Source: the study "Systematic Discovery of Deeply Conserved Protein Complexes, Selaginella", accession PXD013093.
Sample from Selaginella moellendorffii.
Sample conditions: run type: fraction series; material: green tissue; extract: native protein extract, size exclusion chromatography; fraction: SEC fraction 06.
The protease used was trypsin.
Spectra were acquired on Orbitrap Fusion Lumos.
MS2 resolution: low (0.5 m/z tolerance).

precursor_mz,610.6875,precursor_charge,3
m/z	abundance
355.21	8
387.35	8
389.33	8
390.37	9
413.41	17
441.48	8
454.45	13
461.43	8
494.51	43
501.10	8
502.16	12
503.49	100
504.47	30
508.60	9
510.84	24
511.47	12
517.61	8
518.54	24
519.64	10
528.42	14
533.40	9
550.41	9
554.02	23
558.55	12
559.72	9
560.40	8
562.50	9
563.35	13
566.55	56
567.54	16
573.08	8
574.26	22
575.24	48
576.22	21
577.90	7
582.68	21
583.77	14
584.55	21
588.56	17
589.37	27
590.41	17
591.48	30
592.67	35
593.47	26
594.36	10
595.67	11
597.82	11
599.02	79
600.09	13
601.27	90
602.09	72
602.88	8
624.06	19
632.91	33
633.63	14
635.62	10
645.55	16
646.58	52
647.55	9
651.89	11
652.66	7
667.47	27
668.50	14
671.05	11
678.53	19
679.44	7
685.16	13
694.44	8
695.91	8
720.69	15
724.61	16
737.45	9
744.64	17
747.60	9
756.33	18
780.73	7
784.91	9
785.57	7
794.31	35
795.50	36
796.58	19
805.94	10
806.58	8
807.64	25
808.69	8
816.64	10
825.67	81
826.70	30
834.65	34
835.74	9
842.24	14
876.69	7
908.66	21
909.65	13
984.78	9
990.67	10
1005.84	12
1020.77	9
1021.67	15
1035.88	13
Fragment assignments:
| m/z | ion |
|---|---|
| 413.41 | b9(2+) or a5 |
| 441.48 | b5 |
| 503.49 | y9(2+) |
| 518.54 | b11(2+) |
| 528.42 | b6 |
| 554.02 | y10(2+) |
| 566.55 | y5 |
| 567.54 | y5 isotope |
| 582.68 | b12(2+) |
| 632.91 | b13(2+) |
| 667.47 | y6 |
| 668.50 | y6 isotope |
| 724.61 | b8 |
| 794.31 | b16(2+) |
| 795.50 | y7 |
| 796.58 | y7 isotope |
| 825.67 | b9 |
| 826.70 | b9 isotope |
| 908.66 | y8 |
| 909.65 | y8 isotope |
| 1035.88 | b11 |
Call: KVAAASPVTPIQTPPQPK (prob. 99%)
Mods: none | Share of listed intensity explained: 32% | Bond coverage: 9 of 17 | Taxon: Selaginella moellendorffii | Neutral mass: 1829.041 Da